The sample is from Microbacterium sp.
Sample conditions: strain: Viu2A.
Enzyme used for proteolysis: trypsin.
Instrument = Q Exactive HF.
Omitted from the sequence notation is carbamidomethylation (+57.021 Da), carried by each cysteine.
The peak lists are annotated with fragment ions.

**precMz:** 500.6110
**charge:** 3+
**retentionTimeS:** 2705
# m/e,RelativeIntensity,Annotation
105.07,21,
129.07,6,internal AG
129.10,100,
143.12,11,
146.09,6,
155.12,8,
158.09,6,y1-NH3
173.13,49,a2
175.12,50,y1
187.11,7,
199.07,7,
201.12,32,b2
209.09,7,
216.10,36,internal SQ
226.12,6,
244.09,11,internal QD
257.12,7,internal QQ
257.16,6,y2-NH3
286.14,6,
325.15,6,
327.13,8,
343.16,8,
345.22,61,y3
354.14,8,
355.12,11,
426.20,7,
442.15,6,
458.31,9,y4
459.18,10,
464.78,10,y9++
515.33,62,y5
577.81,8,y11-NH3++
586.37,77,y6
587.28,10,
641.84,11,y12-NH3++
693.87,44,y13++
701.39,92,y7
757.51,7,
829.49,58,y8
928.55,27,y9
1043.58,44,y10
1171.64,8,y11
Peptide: LSQQDVKDAGIAVR
Estimated probability: 99%
Modified residues: none
Share of listed intensity explained: 73%
Bond coverage: 12 of 13
Neutral mass: 1498.811 Da